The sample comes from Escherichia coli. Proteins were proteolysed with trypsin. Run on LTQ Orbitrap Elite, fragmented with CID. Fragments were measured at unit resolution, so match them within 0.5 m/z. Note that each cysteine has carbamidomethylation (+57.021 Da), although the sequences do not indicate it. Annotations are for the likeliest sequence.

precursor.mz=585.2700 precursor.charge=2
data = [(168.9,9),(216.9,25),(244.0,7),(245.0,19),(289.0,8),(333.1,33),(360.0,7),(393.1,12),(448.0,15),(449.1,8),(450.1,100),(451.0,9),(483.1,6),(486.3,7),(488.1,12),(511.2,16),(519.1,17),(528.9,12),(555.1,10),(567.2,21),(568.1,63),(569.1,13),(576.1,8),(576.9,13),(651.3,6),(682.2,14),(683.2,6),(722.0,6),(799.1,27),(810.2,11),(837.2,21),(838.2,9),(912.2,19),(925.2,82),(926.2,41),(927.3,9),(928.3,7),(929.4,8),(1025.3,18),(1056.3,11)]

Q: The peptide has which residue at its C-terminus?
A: Lysine, written K.

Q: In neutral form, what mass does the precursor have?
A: Result 1168.525 Da; calc: (m/z − 1.00728) × 2.

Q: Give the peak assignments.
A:
333.1: y2+
448.0: y3+
519.1: y4+
682.2: y5+
810.2: y6+
925.2: y7+
1056.3: y8+
528.9: y8++
245.0: b2+
360.0: b3+
488.1: b4+
651.3: b5+
722.0: b6+
837.2: b7+
216.9: a2+
576.1: parent-H2O++
683.2: y5+ M+1
838.2: b7+ M+1
926.2: y7+ M+1

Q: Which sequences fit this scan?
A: IMDQYADWK
How sure: 99%

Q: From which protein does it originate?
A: Murein DD-endopeptidase MepS/Murein LD-carboxypeptidase (mepS, P0AFV6), residues 70 to 78.

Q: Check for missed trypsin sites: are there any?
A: Missed sites: 0.